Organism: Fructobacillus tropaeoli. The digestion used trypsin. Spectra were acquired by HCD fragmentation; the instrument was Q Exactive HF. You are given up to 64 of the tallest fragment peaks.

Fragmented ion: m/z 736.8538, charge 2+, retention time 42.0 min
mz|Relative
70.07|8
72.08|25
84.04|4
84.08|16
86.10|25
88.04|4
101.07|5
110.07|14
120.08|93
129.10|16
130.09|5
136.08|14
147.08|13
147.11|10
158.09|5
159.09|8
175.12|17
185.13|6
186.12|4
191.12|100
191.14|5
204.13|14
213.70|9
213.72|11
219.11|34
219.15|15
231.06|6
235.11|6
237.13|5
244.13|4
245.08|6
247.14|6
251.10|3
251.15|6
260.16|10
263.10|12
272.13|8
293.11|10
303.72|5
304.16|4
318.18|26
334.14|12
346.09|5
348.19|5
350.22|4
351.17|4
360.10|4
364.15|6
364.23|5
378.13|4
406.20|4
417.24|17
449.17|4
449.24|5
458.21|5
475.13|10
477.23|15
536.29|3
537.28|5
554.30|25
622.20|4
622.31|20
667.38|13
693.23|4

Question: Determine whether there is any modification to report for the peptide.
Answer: The answer is no.

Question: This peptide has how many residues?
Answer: A total of 13 residues.

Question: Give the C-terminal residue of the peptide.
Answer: Lysine, symbol K.

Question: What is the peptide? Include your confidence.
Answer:
#1 AFDDDEIIHVNGK (prob. 99%)

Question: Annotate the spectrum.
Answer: 147.11 y1 | 204.13 y2 | 318.18 y3 | 417.24 y4 | 554.30 y5 | 667.38 y6 | 219.11 b2 | 334.14 b3 | 693.23 b6 | 129.10 y1-H2O | 130.09 y1-NH3 | 186.12 y2-H2O | 537.28 y5-NH3 | 191.12 a2 | 231.06 int(DD) | 235.11 int(FD-CO) | 237.13 int(HV) | 245.08 int(DE) | 251.15 int(IH) | 263.10 int(FD) | 346.09 int(DDD) | 350.22 int(IHV) | 360.10 int(DDE) | 364.23 int(IIH) | 378.13 int(FDD) | 475.13 int(DDDE) | 72.08 immonium V | 84.04 immonium E-H2O | 84.08 immonium K-NH3 | 86.10 immonium L/I | 88.04 immonium D | 110.07 immonium H | 120.08 immonium F

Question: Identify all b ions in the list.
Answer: b2, b3 and b6.

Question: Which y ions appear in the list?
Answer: y1, y2, y3, y4, y5 and y6.